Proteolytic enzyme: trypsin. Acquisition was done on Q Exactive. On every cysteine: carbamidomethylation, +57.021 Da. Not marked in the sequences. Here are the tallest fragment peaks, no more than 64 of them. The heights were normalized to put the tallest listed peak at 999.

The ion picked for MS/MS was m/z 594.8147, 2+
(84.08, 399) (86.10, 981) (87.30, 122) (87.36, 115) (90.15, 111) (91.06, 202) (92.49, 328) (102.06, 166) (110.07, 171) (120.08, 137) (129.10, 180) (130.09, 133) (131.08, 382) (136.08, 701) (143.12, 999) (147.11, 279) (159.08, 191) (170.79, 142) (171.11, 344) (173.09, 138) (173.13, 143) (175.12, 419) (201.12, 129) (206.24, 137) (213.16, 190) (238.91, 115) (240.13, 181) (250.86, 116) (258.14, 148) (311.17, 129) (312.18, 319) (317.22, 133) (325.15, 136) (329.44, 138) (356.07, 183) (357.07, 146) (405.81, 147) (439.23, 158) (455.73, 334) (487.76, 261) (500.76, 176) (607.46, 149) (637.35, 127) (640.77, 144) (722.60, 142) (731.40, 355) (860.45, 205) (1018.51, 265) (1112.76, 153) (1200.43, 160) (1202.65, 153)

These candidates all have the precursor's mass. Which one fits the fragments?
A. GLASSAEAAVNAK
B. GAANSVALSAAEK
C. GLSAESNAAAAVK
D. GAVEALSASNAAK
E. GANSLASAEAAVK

C, sequence GLSAESNAAAAVK. Matched b and y ions stand at 4 for A, 1 for B, 7 for C, 1 for D and 2 for E.

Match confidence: 0.99
Assignments: {"a_2": 143.12, "imm. L/I": 86.10, "imm. K-NH3": 84.08, "y_8": 731.40, "b_2": 171.11, "y_1": 147.11, "y_11": 1018.51, "y_9": 860.45, "b_3-H2O": 240.13, "y_1-H2O": 129.10, "y_11-H2O(2+)": 500.76, "imm. E": 102.06, "b_3": 258.14, "y_1-NH3": 130.09, "y_3": 317.22, "b_4-H2O": 311.17}